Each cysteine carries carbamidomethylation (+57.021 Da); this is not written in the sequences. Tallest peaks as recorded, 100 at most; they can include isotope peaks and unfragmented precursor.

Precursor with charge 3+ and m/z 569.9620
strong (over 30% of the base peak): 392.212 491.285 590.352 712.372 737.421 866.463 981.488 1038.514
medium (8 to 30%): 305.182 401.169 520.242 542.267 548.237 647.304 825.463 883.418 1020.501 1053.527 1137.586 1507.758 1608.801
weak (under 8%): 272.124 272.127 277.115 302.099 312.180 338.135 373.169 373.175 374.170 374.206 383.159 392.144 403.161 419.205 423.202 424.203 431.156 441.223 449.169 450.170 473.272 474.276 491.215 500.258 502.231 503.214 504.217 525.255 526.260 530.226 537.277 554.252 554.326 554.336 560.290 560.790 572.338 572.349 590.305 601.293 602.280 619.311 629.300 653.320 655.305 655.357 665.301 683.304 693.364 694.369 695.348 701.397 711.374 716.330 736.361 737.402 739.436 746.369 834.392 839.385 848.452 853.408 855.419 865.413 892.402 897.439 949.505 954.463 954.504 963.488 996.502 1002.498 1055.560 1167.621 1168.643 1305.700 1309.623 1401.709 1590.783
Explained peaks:
312.180: y2+
441.223: y3+
542.267: y4+
655.357: y5+
712.372: y6+
825.463: y7+
954.504: y8+
1055.560: y9+
1168.643: y10+
1305.700: y11+
1507.758: y13+
1608.801: y14+
653.320: b6+
883.418: b8+
996.502: b9+
1053.527: b10+
695.348: y6-NH3+
1038.514: y9-NH3+
1590.783: y14-H2O+
736.361: b7-H2O+
865.413: b8-H2O+
Candidate peptides:
#1 VTSDHLTQ(deam)LGLTEHR 0.99
Modified residues: deamidation on Q8 | Backbone bonds with an ion: 12 of 14 | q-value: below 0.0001 | Residues whose order the peaks leave open: S3-D4, H14-R15

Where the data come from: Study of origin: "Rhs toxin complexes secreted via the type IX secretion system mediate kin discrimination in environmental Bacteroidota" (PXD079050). Derived from Chryseobacterium nematophagum. Recorded for this sample: material: culture supernatant (secreted proteins); genotype: wild type; time: overnight culture; extract: TCA precipitation. enzyme=trypsin. The instrument in this experiment was timsTOF HT.